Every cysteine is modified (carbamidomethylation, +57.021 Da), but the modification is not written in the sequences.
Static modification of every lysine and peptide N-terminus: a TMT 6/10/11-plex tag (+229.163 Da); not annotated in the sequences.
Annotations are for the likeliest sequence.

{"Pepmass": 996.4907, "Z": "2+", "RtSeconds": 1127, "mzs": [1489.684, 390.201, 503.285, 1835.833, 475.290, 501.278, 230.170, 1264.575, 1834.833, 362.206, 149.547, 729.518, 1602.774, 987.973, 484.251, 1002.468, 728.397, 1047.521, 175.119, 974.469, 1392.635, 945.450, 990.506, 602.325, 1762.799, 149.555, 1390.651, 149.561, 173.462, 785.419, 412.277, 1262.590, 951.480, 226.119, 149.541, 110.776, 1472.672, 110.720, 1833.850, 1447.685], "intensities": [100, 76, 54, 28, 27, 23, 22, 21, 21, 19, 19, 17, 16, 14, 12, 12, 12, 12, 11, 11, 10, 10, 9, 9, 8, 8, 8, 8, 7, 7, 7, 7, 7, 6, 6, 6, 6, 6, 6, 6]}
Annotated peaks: 1489.684 -> y(13) | 390.201 -> b(1) | 503.285 -> b(2) | 475.290 -> a(2) | 501.278 -> y(4) | 230.170 -> whole tag | 1264.575 -> y(11) | 362.206 -> a(1) | 1602.774 -> y(14) | 987.973 -> precursor-NH3++ | 484.251 -> y(4)-NH3 | 1002.468 -> b(7) | 728.397 -> b(4) | 1047.521 -> y(9) | 175.119 -> y(1) | 974.469 -> a(7) | 1392.635 -> y(12) | 945.450 -> b(6) | 990.506 -> y(8) | 602.325 -> y(5) | 1390.651 -> b(10) | 785.419 -> b(5) | 1262.590 -> b(9) | 226.119 -> internal-PQ | 1472.672 -> y(13)-NH3
Plausible peptides:
1. CLPQGCGPYQTPQTR | almost certain
Modifications: only the fixed ones | Formula: C81[13C]4H135N24[15N]O26S2 | Calculated mass: 1990.9556 Da | Precursor mass error: +5.6 ppm | Cleavages seen: 11 of 14 | Protein: Carnitine O-palmitoyltransferase 1, muscle isoform (CPT1B, Q92523) | Species: Homo sapiens | Measured neutral mass: 1990.967 Da | Residues whose order the peaks leave open: P8-Y9, P12-T14

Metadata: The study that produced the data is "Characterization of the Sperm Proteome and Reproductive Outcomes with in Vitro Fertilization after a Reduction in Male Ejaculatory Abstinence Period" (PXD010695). Sampled organism(s): Homo sapiens. Digestion was done with trypsin. Acquired on Orbitrap Fusion with HCD.